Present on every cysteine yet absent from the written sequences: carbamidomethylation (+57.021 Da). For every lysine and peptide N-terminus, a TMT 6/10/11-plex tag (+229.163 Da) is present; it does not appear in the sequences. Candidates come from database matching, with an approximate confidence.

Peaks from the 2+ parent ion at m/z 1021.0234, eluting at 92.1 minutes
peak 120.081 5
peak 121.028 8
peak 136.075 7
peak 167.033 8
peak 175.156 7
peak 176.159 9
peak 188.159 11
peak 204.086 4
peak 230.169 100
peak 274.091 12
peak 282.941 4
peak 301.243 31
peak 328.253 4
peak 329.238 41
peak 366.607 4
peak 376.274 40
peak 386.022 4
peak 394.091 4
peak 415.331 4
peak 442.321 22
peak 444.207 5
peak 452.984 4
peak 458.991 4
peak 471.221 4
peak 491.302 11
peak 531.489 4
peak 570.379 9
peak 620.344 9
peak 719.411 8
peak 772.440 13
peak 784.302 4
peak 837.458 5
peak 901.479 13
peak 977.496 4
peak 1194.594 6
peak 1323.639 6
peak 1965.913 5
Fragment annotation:
| m/z | ion |
|---|---|
| 376.274 | y1 |
| 491.302 | y2 |
| 620.344 | y3 |
| 719.411 | y4 |
| 977.496 | y6 |
| 329.238 | b1 |
| 442.321 | b2 |
| 570.379 | b3 |
| 772.440 | b5 |
| 901.479 | b6 |
| 301.243 | a1 |
| 444.207 | int(LQSD) |
| 136.075 | Y immonium |
| 230.169 | intact tag |
Peptide: VLQSDEYEEVEDK (99%)
Modified residues: only the fixed ones
Formula: C83[13C]8H143N17[15N]2O33
Monoisotopic mass: 2040.0305 Da
Mass error: +0.9 ppm
Protein match: Importin-8 (IPO8, O15397)
Location: 592-604

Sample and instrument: Sample from Homo sapiens. Conditions of this sample: strain: KKU-100; material: biliary tract cancer cells; extract: whole proteome. The digest was prepared with trypsin. The instrument in this experiment was Q Exactive.